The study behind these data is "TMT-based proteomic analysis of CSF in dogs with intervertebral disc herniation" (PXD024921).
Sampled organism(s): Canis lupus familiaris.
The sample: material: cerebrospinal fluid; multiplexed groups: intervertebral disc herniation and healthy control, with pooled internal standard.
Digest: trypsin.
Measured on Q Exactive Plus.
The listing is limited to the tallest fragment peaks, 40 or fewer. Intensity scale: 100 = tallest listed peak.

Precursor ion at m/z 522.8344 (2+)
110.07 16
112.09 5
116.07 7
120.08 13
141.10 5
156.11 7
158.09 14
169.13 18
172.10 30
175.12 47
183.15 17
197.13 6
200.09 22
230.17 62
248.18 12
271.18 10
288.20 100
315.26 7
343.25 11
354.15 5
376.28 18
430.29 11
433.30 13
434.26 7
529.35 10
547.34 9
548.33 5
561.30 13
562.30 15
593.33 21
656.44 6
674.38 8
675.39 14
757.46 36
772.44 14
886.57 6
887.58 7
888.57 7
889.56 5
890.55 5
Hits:
- [TMT6plex]-LSVLDLR (prob. 98%)
Modifications: a TMT 6/10/11-plex tag on the N-terminus
Calculated mass: 1043.6542 Da
Precursor error: +0.1 ppm
Matched intensity: 49%
From protein: Monocyte differentiation antigen CD14 (CD14, A0A8C0RD82)
Protein's organism: Canis lupus
Neutral mass: 1043.654 Da
Peak assignments: imm(R-NH3) 112.09, y1-NH3+ 158.09, y1+ 175.12, whole tag 230.17, y2-NH3+ 271.18, y2+ 288.20, a1+ 315.26, b1+ 343.25, b2+ 430.29, b3+ 529.35, b5+ 757.46